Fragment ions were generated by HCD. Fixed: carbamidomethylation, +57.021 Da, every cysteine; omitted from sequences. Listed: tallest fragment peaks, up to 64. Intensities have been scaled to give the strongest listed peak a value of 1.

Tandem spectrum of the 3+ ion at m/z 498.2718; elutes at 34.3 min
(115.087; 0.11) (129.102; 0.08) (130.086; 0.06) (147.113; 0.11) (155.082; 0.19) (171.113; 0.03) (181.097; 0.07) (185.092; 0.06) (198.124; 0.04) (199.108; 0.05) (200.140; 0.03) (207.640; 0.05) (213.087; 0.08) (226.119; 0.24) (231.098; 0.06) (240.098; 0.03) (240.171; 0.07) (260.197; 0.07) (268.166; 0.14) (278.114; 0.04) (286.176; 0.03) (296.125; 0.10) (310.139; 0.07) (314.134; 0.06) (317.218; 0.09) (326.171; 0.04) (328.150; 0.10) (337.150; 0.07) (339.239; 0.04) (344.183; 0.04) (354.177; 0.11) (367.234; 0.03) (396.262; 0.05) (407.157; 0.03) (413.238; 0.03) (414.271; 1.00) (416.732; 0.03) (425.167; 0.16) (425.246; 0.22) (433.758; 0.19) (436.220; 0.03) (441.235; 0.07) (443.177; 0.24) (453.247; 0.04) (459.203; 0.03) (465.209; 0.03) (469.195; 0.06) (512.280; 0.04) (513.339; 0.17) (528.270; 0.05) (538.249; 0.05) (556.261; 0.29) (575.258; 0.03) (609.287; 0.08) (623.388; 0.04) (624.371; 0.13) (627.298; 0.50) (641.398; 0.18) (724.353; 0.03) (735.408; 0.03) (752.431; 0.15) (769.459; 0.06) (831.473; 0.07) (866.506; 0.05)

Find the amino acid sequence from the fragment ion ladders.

Precursor m/z 498.2718, charge 3+, neutral mass 1491.794 Da.

We read the y series from the C-terminus, starting from water plus a proton (19.018):
y1 147.113: +128.095 = K
y2 260.197: +113.084 = L/I
y3 317.218: +57.021 = G
y4 414.271: +97.053 = P
y5 513.339: +99.068 = V
y6 641.398: +128.059 = Q
y7 769.459: +128.061 = Q
y8 866.506: +97.047 = P
Last y ion to MH+: 626.29 = residues not identified by this step

Reading the b ions from the N-terminus, with a proton (1.007) as the start:
b2 213.087: +212.080 = tentatively D + P, order unknown
b3 314.134: +101.047 = T
b4 443.177: +129.043 = E
b5 556.261: +113.084 = L/I
b6 627.298: +71.037 = A
b7 724.353: +97.055 = P

Sequence with mass gaps: (212.080 Da)TELAPQQVPGLK. Any L could be I.

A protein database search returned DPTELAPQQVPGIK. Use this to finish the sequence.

DP accounts for the 212.080 gap (calc. 212.080).
Its calculated mass is 1491.793 Da, and the precursor gives 1491.794.

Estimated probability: 99%
Assignments: [(129.102, "y1-18"), (130.086, "y1-17"), (147.113, "y1"), (155.082, "internal PG"), (171.113, "internal GI"), (181.097, "internal PT-18"), (185.092, "a2"), (198.124, "internal PQ-28"), (199.108, "internal PT"), (207.640, "y4(2+)"), (213.087, "b2"), (226.119, "internal PQ"), (231.098, "internal TE"), (260.197, "y2"), (268.166, "internal PGI"), (296.125, "b3-18"), (310.139, "internal PTE-18"), (314.134, "b3"), (317.218, "y3"), (326.171, "internal TEL-18"), (328.150, "internal PTE"), (344.183, "internal TEL"), (354.177, "internal PQQ"), (367.234, "internal VPGI"), (396.262, "y4-18"), (414.271, "y4"), (425.167, "b4-18"), (425.246, "y8-17(2+)"), (433.758, "y8(2+)"), (441.235, "internal PTEL"), (443.177, "b4"), (453.247, "internal PQQV"), (513.339, "y5"), (528.270, "a5"), (538.249, "b5-18"), (556.261, "b5"), (609.287, "b6-18"), (624.371, "y6-17"), (627.298, "b6"), (641.398, "y6"), (724.353, "b7"), (752.431, "y7-17"), (769.459, "y7"), (866.506, "y8")]